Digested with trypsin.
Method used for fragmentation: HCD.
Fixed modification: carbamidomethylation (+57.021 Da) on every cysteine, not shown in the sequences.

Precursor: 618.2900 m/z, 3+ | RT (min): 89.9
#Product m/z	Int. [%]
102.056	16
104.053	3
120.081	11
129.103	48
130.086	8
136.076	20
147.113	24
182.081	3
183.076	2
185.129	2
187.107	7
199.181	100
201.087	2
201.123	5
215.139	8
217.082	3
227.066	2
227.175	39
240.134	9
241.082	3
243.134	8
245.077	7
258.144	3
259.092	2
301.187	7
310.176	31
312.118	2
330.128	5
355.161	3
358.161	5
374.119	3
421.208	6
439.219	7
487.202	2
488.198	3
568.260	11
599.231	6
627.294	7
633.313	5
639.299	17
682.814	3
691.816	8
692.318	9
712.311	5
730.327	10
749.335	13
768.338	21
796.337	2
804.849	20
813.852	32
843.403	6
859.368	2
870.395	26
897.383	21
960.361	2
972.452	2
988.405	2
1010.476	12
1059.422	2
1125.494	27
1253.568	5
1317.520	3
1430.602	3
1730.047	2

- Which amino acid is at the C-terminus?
  K, that is, lysine.

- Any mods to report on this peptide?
  Yes. Modification(s): deamidation on N4.

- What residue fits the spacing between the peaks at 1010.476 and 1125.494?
  The gap equals 115.018 and corresponds to aspartate (D), which has a residue mass of 115.027.

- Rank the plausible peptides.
  - ILEN[Deamidated]EKDLEEAEEYK | 90%

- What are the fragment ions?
  147.113 [y1] | 310.176 [y2] | 439.219 [y3] | 568.260 [y4] | 639.299 [y5] | 768.338 [y6] | 897.383 [y7] | 1010.476 [y8] | 1125.494 [y9] | 627.294 [y10 2+] | 691.816 [y11 2+] | 749.335 [y12 2+] | 813.852 [y13 2+] | 870.395 [y14 2+] | 227.175 [b2] | 843.403 [b7] | 129.103 [y1-H2O] | 130.086 [y1-NH3] | 421.208 [y3-H2O] | 682.814 [y11-H2O 2+] | 804.849 [y13-H2O 2+] | 199.181 [a2] | 183.076 [internal-EA-H2O] | 201.087 [internal-EA] | 215.139 [internal-LE-CO] | 217.082 [internal-EN[Deamidated]-CO] | 227.066 [internal-EN[Deamidated]-H2O] | 240.134 [internal-EK-H2O] | 241.082 [internal-EE-H2O] | 243.134 [internal-LE] | 245.077 [internal-EN[Deamidated]] | 258.144 [internal-EK] | 259.092 [internal-EE] | 312.118 [internal-EEA-H2O] | 330.128 [internal-EEA] | 358.161 [internal-LEN[Deamidated]] | 374.119 [internal-EN[Deamidated]E] | 487.202 [internal-LEN[Deamidated]E] | 488.198 [internal-N[Deamidated]EKD] | 102.056 [Imm-E] | 136.076 [Imm-Y] | 692.318 [y11 2+ isotope]